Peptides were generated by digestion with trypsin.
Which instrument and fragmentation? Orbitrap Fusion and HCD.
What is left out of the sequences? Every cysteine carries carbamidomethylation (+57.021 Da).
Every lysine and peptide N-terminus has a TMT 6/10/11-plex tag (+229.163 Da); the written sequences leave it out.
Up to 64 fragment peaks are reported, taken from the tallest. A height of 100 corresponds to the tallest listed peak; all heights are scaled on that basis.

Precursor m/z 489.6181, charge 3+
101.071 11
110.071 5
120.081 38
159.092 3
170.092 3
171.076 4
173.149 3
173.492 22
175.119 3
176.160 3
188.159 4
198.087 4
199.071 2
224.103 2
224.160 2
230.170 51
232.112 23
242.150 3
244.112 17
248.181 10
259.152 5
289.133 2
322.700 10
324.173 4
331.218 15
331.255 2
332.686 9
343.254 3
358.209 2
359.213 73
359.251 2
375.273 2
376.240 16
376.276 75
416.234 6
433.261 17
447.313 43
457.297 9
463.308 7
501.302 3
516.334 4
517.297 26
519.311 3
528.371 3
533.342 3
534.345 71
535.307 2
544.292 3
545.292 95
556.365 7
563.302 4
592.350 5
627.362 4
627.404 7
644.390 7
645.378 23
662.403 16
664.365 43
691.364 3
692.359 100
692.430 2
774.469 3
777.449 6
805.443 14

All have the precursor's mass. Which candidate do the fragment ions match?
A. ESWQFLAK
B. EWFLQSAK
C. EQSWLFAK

Candidate B: EWFLQSAK. Matched ions (b and y): 4 for A, 9 for B and 4 for C.

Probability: 99%
Interpreted peaks: 101.07 imm Q, 120.08 imm F, 159.09 imm W, 224.16 y(2)(2+), 230.17 tag ion, 242.15 int. LQ, 322.70 y(4)-H2O(2+), 331.22 a(1), 359.21 b(1), 359.25 y(1)-NH3, 376.28 y(1), 447.31 y(2), 516.33 y(3)-H2O, 517.30 a(2), 534.35 y(3), 545.29 b(2), 644.39 y(4)-H2O, 645.38 y(4)-NH3, 662.40 y(4), 664.37 a(3), 692.36 b(3), 777.45 a(4), 805.44 b(4)